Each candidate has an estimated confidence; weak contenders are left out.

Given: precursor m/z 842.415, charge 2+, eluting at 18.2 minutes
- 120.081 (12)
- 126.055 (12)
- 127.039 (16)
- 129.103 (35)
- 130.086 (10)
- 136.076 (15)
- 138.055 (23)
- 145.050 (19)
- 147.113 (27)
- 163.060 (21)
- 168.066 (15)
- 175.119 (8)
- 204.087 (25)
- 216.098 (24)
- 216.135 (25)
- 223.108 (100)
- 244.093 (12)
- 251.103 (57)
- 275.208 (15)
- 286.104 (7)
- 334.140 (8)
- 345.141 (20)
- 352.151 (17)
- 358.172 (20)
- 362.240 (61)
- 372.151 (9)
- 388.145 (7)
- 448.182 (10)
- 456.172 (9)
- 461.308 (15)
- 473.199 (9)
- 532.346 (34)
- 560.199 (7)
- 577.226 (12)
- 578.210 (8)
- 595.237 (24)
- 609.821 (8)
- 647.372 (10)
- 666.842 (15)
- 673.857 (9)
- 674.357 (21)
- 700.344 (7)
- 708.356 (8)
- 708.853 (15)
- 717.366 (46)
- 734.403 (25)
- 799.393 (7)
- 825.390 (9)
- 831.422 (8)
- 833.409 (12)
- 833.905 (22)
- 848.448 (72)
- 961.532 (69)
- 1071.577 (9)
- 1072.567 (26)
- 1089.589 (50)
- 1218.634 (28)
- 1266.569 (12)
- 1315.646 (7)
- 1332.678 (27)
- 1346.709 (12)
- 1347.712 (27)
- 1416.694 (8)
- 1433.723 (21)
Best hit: SYTNEQLNSDAVSKK - 99%
Backbone bonds with an ion: 13 of 14
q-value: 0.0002
Measured neutral mass: 1682.815 Da
Stretches of unproven order: S1-Y2
Annotation: {"129.103": "y1-H2O", "130.086": "y1-NH3", "136.076": "Y immonium", "147.113": "y1", "216.098": "TN internal", "216.135": "SK internal", "223.108": "a2", "244.093": "NE internal", "251.103": "b2", "275.208": "y2", "334.140": "b3-H2O", "345.141": "TNE internal", "352.151": "b3", "362.240": "y3", "372.151": "NEQ internal", "388.145": "NSDA internal", "448.182": "b4-H2O", "461.308": "y4", "473.199": "TNEQ internal", "532.346": "y5", "577.226": "b5-H2O", "578.210": "b5-NH3", "595.237": "b5", "609.821": "y11²⁺", "647.372": "y6", "666.842": "y12²⁺", "708.356": "y13-H2O²⁺", "708.853": "y13-NH3²⁺", "717.366": "y13²⁺", "734.403": "y7", "831.422": "y8-NH3", "833.409": "precursor-H2O²⁺", "833.905": "precursor-NH3²⁺", "848.448": "y8", "961.532": "y9", "1071.577": "y10-H2O", "1072.567": "y10-NH3", "1089.589": "y10", "1218.634": "y11", "1315.646": "y12-NH3", "1332.678": "y12", "1416.694": "y13-NH3", "1433.723": "y13"}

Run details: The material is from Actinia fragacea. Experimental condition: extract: SDT buffer protein extract, trypsin digest. The proteins underwent trypsin digestion. The peptide ions were fragmented by HCD; the mass spectrometer was Q Exactive HF.